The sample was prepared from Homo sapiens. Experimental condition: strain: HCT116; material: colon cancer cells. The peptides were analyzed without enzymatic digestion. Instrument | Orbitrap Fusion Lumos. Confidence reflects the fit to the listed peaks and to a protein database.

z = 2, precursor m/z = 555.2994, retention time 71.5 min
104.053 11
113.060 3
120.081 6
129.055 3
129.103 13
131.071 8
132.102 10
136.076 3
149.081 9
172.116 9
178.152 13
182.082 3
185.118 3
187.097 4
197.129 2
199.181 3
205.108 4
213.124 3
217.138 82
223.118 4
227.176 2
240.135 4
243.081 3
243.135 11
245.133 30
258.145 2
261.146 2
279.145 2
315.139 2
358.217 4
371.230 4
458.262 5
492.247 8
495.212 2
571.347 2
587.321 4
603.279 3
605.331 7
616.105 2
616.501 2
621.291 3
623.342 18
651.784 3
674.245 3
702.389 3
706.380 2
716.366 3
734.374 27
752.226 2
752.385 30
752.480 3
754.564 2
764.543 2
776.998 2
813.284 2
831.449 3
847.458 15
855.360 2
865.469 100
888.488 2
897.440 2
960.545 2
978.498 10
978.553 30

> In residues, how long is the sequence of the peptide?
Number of residues: 9.

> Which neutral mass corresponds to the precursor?
First m/z − 1.00728, then × 2: 1108.584 Da.

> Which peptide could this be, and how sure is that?
* MLLEKSFEL (confidence 0.99)

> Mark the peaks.
104.05 = imm. M, 120.08 = imm. F, 132.10 = y1, 199.18 = int LL-CO, 217.14 = a2, 227.18 = int LL, 240.14 = int EK-H2O, 243.14 = y2-H2O, 245.13 = b2, 258.15 = int EK, 261.15 = y2, 358.22 = b3, 371.23 = int LEK, 458.26 = int LEKS, 492.25 = int EKSF, 605.33 = y5-H2O, 623.34 = y5, 702.39 = b6, 734.37 = y6-H2O, 752.39 = y6, 831.45 = b7-H2O, 847.46 = y7-H2O, 865.47 = y7, 960.55 = y8-H2O, 978.50 = b8, 978.55 = y8

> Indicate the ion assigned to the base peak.
That peak, m/z 865.469, is y7: the last 7 residues (LEKSFEL), charge 1+.

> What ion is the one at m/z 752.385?
The ion y6 accounts for m/z 752.385: the last 6 residues (EKSFEL), charge 1+.

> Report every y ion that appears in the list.
y1, y2, y5, y6, y7 and y8.

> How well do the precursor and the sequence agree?
The m/z should be 555.2992 in theory, so the error is +0.4 ppm.